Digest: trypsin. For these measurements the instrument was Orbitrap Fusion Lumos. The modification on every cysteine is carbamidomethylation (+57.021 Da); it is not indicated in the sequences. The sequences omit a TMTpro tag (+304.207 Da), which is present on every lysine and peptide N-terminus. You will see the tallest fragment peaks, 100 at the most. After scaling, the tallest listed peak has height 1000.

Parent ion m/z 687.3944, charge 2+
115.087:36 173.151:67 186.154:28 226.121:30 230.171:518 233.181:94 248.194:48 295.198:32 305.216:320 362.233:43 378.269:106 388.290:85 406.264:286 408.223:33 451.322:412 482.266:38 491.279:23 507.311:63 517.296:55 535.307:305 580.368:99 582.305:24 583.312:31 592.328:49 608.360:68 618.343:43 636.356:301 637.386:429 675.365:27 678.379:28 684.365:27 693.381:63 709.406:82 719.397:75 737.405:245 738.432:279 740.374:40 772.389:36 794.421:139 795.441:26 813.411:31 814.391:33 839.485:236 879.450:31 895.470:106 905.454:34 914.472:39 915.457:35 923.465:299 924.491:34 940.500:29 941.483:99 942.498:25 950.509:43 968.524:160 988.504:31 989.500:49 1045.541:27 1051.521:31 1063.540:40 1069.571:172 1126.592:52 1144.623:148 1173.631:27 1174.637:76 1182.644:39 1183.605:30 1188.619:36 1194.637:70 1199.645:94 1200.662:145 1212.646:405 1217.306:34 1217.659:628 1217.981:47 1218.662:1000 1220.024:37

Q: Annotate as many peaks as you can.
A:
- y1, 451.322
- y2, 580.368
- y3, 637.386
- y4, 738.432
- y5, 839.485
- y6, 968.524
- b1, 406.264
- b2, 535.307
- b3, 636.356
- b4, 737.405
- b5, 794.421
- b6, 923.465
- y6-H2O, 950.509
- b2-H2O, 517.296
- b3-H2O, 618.343
- b4-H2O, 719.397
- b6-H2O, 905.454
- a1, 378.269
- a2, 507.311
- a3, 608.360
- a4, 709.406
- a6, 895.470
- cleaved tag, 305.216

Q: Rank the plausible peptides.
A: TETTGEK 99%

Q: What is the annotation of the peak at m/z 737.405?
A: The ion at m/z 737.405 is b4, corresponding to the first 4 residues (TETT), charge 1+.